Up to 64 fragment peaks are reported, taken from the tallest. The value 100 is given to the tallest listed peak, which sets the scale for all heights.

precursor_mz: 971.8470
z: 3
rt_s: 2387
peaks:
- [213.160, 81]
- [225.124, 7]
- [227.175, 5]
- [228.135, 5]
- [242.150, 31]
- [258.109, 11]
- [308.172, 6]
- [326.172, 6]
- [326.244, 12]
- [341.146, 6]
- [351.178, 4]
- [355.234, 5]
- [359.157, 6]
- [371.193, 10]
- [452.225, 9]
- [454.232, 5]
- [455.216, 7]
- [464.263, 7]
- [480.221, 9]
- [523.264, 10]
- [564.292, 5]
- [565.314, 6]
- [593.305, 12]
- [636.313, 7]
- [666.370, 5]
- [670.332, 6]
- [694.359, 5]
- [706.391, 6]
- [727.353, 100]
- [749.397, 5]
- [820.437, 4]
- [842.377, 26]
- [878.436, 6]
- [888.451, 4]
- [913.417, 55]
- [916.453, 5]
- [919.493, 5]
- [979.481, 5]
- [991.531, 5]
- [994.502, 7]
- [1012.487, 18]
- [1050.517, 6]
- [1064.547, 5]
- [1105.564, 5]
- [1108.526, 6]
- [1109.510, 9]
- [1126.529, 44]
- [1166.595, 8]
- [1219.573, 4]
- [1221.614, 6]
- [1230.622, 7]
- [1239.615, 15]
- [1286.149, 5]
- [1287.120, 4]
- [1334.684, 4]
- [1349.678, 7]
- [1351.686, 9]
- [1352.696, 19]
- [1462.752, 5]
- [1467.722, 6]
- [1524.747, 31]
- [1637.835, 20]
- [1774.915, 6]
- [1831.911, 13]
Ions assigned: 452.225 (y3 +RNY) | 523.264 (y4 +A) | 670.332 (y5 +F) | 727.353 (y6 +G) | 842.377 (y7 +D) | 913.417 (y8 +A) | 1012.487 (y9 +V) | 1126.529 (y10 +N) | 1239.615 (y11 +I) | 1352.696 (y12 +L) | 1467.722 (y13 +D) | 1524.747 (y14 +G) | 1637.835 (y15 +L) | 1831.911 (y17 +GH) | 916.453 (y17^2) | 994.502 (y19^2 +GV) | 1230.622 (y23^2) | 213.160 (b2 +VI) | 326.244 (b3 +L) | 1108.526 (y10-H2O) | 1109.510 (y10-NH3) | 1221.614 (y11-H2O) | 1334.684 (y12-H2O) | 1050.517 (y20-NH3^2) | 227.175 (internal-IL) | 228.135 (internal-IN) | 242.150 (internal-LQ) | 258.109 (internal-QE) | 308.172 (internal-GHL) | 341.146 (internal-QET-H2O) | 351.178 (internal-GVGH) | 355.234 (internal-ILQ) | 359.157 (internal-QET) | 371.193 (internal-LQE)
Candidate: VILQETLEGVGHLGDLINVADGFARNY (prob. 99%)
Modifications: none; Theoretical neutral mass: 2912.5032 Da; Error: +5.5 ppm; Bond coverage: 18 of 26; Taxon: Nitrospira moscoviensis; Specificity: one end was not made by the enzyme

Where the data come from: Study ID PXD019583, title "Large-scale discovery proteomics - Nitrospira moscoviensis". In terms of species, the sample is from Nitrospira moscoviensis. Conditions of this sample: strain: M-1; genome: NZ_CP011801.1; material: cells; medium: NOB mineral salts medium with nitrite; setting: membrane bioreactor, steady state; extract: membrane protein fraction (DDM solubilised). enzyme=trypsin. The peptides were measured on Q Exactive.